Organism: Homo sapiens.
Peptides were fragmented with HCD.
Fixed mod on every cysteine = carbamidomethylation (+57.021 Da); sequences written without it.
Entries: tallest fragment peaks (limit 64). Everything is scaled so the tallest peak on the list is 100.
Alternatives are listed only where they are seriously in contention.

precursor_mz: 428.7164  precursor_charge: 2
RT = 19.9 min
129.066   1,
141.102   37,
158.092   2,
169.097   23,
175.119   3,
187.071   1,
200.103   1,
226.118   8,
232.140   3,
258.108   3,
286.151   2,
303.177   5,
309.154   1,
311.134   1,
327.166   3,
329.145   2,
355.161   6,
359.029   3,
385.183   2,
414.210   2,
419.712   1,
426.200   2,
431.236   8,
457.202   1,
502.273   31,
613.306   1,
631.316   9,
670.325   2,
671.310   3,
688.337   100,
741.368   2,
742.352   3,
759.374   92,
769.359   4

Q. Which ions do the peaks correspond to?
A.
y1 +R	175.12
y2 +G	232.14
y3 +A	303.18
y4 +Q	431.24
y5 +A	502.27
y6 +E	631.32
y7 +G	688.34
y8 +A	759.37
b2 +PA	169.10
b3 +G	226.12
b4 +E	355.16
b5 +A	426.20
y1-NH3	158.09
y3-NH3	286.15
y4-NH3	414.21
y6-H2O	613.31
y7-H2O	670.33
y7-NH3	671.31
y8-H2O	741.37
y8-NH3	742.35
a2	141.10
a4	327.17
precursor-H2O++	419.71
int AG	129.07
int GE	187.07
int AQ	200.10
int AGE	258.11
int EAQ-H2O	311.13
int EAQ	329.15

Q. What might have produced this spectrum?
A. {"PAGEAQAGR": "very strong, 99%"}

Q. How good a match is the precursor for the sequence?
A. Referenced to the computed m/z of 428.7172, the error is -1.9 ppm.

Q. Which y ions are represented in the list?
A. y1, y2, y3, y4, y5, y6, y7 and y8.

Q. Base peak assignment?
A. m/z 688.337 is y7: the last 7 residues (GEAQAGR), charge 1+.

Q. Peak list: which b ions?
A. b2, b3, b4 and b5.